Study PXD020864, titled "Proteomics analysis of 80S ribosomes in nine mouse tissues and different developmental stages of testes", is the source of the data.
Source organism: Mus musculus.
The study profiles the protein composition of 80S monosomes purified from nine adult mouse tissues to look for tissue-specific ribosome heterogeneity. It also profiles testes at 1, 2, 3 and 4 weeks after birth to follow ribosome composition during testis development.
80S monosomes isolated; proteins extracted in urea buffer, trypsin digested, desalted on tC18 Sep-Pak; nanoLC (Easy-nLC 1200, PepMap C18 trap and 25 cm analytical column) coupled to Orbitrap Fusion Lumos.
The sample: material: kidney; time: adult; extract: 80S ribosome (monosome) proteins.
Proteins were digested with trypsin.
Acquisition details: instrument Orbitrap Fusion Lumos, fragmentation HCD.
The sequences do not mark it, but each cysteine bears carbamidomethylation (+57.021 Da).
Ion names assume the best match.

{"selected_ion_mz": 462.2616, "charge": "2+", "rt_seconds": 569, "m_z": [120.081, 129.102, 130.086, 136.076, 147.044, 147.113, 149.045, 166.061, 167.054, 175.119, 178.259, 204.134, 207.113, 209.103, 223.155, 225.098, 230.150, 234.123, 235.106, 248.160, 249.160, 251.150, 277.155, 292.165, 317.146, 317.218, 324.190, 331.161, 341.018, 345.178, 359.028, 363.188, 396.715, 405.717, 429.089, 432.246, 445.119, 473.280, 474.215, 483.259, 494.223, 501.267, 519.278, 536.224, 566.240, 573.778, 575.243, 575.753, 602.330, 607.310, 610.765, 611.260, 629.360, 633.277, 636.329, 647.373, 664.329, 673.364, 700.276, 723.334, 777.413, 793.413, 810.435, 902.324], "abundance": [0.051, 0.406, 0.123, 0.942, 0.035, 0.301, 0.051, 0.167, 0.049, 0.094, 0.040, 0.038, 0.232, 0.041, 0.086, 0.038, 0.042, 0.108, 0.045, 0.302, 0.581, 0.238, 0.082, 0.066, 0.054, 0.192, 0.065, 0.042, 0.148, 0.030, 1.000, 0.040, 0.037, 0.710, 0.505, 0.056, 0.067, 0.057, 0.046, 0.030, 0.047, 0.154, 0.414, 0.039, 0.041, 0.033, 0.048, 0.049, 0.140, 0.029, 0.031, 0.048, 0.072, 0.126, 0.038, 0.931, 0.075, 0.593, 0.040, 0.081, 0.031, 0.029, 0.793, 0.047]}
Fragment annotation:
mz,ion
147.113,y1
317.218,y3
432.246,y4
519.278,y5
647.373,y6
324.190,y6 2+
810.435,y7
405.717,y7 2+
277.155,b2
607.310,b5
664.329,b6
777.413,b7
129.102,y1-H2O
130.086,y1-NH3
501.267,y5-H2O
629.360,y6-H2O
793.413,y7-NH3
396.715,y7-H2O 2+
249.160,a2
292.165,int(YK)
331.161,int(KSD)
494.223,int(YKSD)
136.076,imm Y
Candidate peptides: {"IYKSDGIK": "99%"}
PTMs: none
Elemental formula: C42H70N10O13
Calculated mass: 922.5124 Da
Precursor mass error: -4.0 ppm
Explained intensity: 55%
Species: Mus musculus
Neutral mass: 922.509 Da
Order not shown by the fragments: none